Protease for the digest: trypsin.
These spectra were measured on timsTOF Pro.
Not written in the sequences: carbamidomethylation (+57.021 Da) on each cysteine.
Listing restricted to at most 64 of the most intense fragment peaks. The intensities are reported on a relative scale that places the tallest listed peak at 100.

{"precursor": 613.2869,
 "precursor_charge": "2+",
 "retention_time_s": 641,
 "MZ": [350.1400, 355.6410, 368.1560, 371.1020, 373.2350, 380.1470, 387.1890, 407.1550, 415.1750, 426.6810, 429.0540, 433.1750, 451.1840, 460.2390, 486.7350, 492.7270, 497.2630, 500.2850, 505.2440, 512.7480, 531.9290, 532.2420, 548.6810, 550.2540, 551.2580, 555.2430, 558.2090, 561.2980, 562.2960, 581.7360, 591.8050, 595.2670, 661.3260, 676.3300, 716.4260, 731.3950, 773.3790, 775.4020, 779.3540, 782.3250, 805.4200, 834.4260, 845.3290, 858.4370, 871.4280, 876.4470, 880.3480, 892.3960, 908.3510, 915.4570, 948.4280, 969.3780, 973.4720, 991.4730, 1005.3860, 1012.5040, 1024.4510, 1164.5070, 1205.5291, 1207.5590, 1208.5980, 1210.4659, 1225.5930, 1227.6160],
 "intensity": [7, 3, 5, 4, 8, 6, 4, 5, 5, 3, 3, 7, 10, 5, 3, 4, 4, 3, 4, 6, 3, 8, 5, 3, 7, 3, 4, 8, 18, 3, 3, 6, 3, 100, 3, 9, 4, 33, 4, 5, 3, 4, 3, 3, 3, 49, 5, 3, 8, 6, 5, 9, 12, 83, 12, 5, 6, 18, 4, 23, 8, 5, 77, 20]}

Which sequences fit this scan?
AYDTVDSTTPR 99%

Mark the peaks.
676.3300: y6, 991.4730: y9, 876.4470: y8, 775.4020: y7, 973.4720: y9-H2O, 451.1840: b4, 532.2420: b5-H2O, 561.2980: y5, 350.1400: b3, 433.1750: b4-H2O, 380.1470: int(YDT), 387.1890: int(STTP), 858.4370: y8-H2O, 550.2540: b5

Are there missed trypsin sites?
There are none.

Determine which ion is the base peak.
That's y6 at m/z 676.3300, in other words the last 6 residues (DSTTPR), charge 1+.

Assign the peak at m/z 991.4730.
The peak at m/z 991.4730 is the ion y9, which here means the last 9 residues (DTVDSTTPR), charge 1+.